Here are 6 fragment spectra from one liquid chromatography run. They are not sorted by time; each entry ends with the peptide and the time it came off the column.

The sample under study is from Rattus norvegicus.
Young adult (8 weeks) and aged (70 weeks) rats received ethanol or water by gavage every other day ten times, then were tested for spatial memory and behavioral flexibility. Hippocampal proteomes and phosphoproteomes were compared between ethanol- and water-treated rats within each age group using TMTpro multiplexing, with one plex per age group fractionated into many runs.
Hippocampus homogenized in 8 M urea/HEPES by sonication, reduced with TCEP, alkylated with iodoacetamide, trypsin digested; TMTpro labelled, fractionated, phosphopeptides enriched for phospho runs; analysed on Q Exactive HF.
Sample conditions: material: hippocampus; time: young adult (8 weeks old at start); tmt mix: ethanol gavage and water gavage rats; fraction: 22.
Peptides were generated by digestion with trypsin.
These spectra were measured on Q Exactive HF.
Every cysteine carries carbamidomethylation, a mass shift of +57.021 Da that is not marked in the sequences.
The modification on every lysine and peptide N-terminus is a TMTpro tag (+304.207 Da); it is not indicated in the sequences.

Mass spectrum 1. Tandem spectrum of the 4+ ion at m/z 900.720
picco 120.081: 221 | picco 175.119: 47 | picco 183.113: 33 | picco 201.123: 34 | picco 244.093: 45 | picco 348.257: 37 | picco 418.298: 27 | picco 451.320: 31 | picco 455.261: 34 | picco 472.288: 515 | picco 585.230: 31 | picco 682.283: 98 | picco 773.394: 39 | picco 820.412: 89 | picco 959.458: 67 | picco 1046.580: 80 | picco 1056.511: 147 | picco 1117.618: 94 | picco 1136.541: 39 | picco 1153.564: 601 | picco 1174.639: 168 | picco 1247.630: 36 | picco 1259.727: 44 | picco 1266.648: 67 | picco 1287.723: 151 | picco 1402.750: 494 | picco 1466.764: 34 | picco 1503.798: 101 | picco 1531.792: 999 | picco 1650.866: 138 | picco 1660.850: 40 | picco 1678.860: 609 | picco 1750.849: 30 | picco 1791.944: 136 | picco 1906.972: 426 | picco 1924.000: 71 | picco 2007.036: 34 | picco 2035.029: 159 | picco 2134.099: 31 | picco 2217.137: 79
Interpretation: ERDDLLAGIDEFLDQVTVLPPGEWDPSIR (0.99)
Identified fragments: 120.081 = imm(F); 175.119 = y1; 183.113 = int VT-H2O; 201.123 = int VT; 244.093 = int DQ; 455.261 = y4-NH3; 472.288 = y4; 585.230 = int PGEWD; 682.283 = int PPGEWD; 773.394 = y6; 820.412 = b4; 959.458 = y8; 1046.580 = b6; 1056.511 = y9; 1117.618 = b7; 1136.541 = y10-NH3; 1153.564 = y10; 1174.639 = b8; 1259.727 = a9; 1266.648 = y11; 1287.723 = b9; 1402.750 = b10; 1466.764 = y13; 1503.798 = a11; 1531.792 = b11; 1650.866 = a12; 1660.850 = b12-H2O; 1678.860 = b12; 1791.944 = b13; 1906.972 = b14; 2007.036 = a15; 2035.029 = b15; 2134.099 = b16; 2217.137 = b17-H2O
Retention time: 106.1 min

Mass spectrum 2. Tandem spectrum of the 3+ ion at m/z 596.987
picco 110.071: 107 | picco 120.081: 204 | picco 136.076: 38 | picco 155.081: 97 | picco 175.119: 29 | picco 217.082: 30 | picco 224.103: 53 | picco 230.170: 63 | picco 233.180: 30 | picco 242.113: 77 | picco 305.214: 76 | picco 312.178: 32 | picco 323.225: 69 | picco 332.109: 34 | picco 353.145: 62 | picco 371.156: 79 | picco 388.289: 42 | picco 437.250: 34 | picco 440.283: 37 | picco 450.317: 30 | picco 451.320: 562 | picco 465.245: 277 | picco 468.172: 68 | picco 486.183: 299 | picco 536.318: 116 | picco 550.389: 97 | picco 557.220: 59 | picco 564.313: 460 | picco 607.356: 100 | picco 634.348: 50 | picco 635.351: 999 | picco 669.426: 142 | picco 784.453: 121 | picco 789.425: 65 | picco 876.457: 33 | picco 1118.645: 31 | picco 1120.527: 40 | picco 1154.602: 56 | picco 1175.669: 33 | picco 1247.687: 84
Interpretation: CVAPGSEDAFK (0.99)
Identified fragments: 120.081 = imm(F); 155.081 = int PG; 217.082 = int SE; 224.103 = int PGS-H2O; 242.113 = int PGS; 305.214 = intact tag; 332.109 = int SED; 371.156 = int PGSE; 437.250 = a1; 451.320 = y1; 465.245 = b1; 486.183 = int PGSED; 536.318 = a2; 557.220 = int PGSEDA; 564.313 = b2; 607.356 = a3; 635.351 = b3; 669.426 = y3; 784.453 = y4; 789.425 = b5; 876.457 = b6; 1120.527 = b8; 1154.602 = y8
Retention time: 52.9 min

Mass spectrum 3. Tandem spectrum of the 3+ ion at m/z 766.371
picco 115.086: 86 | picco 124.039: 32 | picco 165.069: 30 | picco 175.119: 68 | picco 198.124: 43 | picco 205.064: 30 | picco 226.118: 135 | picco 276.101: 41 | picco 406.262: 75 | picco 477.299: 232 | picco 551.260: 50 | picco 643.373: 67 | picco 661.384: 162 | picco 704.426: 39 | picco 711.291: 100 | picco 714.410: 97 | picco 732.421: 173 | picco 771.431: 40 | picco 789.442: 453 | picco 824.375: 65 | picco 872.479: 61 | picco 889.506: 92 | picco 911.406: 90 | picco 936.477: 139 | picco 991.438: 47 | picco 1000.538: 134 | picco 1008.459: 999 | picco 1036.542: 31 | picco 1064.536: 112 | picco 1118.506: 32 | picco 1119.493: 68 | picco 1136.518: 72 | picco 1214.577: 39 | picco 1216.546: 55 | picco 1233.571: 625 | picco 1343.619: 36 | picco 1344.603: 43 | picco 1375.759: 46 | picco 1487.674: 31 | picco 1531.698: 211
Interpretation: TAPSAGM(ox)QPQPSLCSSAMR (0.99)
Identified fragments: 175.119 = y1; 198.124 = int QP-CO; 205.064 = int GM(ox); 226.118 = int QP; 276.101 = int M(ox)Q; 406.262 = b1; 477.299 = b2; 551.260 = y5; 643.373 = b4-H2O; 661.384 = b4; 704.426 = a5; 711.291 = y6; 714.410 = b5-H2O; 732.421 = b5; 771.431 = b6-H2O; 789.442 = b6; 824.375 = y7; 872.479 = b7-CH4SO; 911.406 = y8; 936.477 = b7; 991.438 = y9-NH3; 1000.538 = b8-CH4SO; 1008.459 = y9; 1036.542 = a8; 1064.536 = b8; 1118.506 = y10-H2O; 1119.493 = y10-NH3; 1136.518 = y10; 1216.546 = y11-NH3; 1233.571 = y11; 1343.619 = y12-H2O; 1344.603 = y12-NH3
Retention time: 44.4 min

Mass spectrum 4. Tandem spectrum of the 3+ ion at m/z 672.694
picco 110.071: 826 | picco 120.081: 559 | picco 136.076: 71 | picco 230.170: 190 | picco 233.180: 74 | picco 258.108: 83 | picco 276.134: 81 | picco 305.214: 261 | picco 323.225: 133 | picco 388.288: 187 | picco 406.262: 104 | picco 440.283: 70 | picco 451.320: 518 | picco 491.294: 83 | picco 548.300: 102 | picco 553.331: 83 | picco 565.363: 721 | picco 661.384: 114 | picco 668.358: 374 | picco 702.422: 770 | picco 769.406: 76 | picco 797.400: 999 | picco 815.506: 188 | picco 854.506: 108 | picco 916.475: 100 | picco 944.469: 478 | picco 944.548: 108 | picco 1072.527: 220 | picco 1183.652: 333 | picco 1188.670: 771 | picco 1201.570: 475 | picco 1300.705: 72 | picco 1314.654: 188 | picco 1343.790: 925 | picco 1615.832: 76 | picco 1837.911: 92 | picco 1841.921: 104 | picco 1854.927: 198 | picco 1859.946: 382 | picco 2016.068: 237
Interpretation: TFDEFQELHNK (0.99)
Identified fragments: 110.071 = imm(H); 120.081 = imm(F); 258.108 = int QE; 276.134 = int FQ; 305.214 = intact tag; 406.262 = b1; 451.320 = y1; 553.331 = b2; 565.363 = y2; 668.358 = b3; 702.422 = y3; 769.406 = a4; 797.400 = b4; 815.506 = y4; 916.475 = a5; 944.469 = b5; 944.548 = y5; 1072.527 = b6; 1201.570 = b7; 1314.654 = b8; 2016.068 = parent
Retention time: 57.6 min

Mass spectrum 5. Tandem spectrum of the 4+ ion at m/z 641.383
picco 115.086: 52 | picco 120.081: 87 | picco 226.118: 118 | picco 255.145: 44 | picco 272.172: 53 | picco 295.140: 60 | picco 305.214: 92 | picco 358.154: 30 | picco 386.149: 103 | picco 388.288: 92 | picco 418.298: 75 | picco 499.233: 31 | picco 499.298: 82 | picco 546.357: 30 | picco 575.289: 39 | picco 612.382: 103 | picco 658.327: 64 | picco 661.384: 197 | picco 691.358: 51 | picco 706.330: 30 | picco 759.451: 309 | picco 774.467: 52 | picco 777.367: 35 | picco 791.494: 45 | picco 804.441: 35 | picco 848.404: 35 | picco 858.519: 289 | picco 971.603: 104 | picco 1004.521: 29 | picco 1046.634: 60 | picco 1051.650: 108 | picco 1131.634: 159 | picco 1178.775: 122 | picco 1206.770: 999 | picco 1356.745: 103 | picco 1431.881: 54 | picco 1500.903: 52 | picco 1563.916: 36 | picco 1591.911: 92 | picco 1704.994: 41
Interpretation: IQDLKPQCIVFLNIPR (0.99)
Identified fragments: 120.081 = imm(F); 226.118 = int PQ; 255.145 = y2-NH3; 272.172 = y2; 305.214 = intact tag; 386.149 = int PQC; 418.298 = b1; 499.233 = int PQCI; 499.298 = y4; 546.357 = b2; 612.382 = y5; 661.384 = b3; 759.451 = y6; 774.467 = b4; 858.519 = y7; 971.603 = y8; 1131.634 = y9; 1178.775 = a5; 1206.770 = b5; 1356.745 = y11; 1431.881 = b7; 1563.916 = a8; 1591.911 = b8; 1704.994 = b9
Probably mixed in: AADELEAFLGGGAPGSR (3+), giving 658.327 = y8; 691.358 = b4; 804.441 = b5; 1004.521 = b7
Retention time: 88.3 min

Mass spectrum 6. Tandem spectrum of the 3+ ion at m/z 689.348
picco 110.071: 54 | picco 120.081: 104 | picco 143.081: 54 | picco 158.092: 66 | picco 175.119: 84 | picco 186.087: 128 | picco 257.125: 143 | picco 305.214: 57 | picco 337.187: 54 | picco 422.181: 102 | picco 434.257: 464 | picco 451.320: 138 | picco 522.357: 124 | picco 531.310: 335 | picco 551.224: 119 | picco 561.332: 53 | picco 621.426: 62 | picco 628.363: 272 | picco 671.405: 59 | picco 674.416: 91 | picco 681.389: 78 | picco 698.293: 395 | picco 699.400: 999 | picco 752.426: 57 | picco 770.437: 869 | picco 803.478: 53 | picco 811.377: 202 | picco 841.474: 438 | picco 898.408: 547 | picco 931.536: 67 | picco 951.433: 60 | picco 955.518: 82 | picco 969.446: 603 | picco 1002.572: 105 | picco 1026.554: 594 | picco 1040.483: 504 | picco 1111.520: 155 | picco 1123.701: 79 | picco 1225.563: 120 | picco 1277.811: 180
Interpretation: EPPAAANAAASLFECSR (0.99)
Identified fragments: 120.081 = imm(F); 143.081 = int AA; 158.092 = y1-NH3; 175.119 = y1; 186.087 = int AN; 257.125 = int AAN; 305.214 = intact tag; 337.187 = int PPAA; 422.181 = y3; 434.257 = b1; 531.310 = b2; 551.224 = y4; 628.363 = b3; 671.405 = a4; 681.389 = b4-H2O; 698.293 = y5; 699.400 = b4; 752.426 = b5-H2O; 770.437 = b5; 811.377 = y6; 841.474 = b6; 898.408 = y7; 951.433 = y8-H2O; 955.518 = b7; 969.446 = y8; 1026.554 = b8; 1040.483 = y9; 1111.520 = y10; 1225.563 = y11
Retention time: 72.9 min